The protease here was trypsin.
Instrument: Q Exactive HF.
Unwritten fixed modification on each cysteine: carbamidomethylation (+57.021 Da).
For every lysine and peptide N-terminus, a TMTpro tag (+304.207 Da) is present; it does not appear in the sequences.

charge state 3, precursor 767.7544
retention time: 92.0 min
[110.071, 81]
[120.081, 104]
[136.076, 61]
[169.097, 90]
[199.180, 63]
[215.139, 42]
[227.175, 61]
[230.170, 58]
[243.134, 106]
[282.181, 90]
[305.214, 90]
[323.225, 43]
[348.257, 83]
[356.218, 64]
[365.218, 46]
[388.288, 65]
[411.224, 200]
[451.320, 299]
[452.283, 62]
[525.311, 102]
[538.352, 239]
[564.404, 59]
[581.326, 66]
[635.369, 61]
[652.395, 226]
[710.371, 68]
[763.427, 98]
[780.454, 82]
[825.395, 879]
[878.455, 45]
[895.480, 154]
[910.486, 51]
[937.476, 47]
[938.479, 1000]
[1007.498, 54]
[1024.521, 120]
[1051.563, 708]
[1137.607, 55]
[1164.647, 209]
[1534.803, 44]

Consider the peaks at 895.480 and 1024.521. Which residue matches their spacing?
A difference of 129.041 is observed; it matches glutamate (E), residue mass 129.043.

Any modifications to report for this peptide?
No reportable modification.

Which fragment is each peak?
451.320 -> y(1)+ +K; 538.352 -> y(2)+ +S; 652.395 -> y(3)+ +N; 780.454 -> y(4)+ +Q; 895.480 -> y(5)+ +D; 1024.521 -> y(6)+ +E; 1137.607 -> y(7)+ +L; 452.283 -> b(1)+ +F; 581.326 -> b(2)+ +E; 710.371 -> b(3)+ +E; 825.395 -> b(4)+ +D; 938.479 -> b(5)+ +L; 1051.563 -> b(6)+ +L; 1164.647 -> b(7)+ +L; 635.369 -> y(3)-NH3+; 763.427 -> y(4)-NH3+; 878.455 -> y(5)-NH3+; 1007.498 -> y(6)-NH3+; 910.486 -> a(5)+; 199.180 -> internal LL-CO; 215.139 -> internal LE-CO; 227.175 -> internal LL; 243.134 -> internal LE; 356.218 -> internal LLE; 120.081 -> immonium F; 305.214 -> intact tag

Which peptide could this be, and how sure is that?
FEEDLLLLEDQNSK
Reliability: 0.99
Runners-up: -

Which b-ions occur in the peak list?
b1, b2, b3, b4, b5, b6 and b7.

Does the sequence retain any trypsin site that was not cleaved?
Count: 0.

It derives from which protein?
Myosin heavy chain 14 (Myh14, A0A8I6A9A3), residues 1045 to 1058.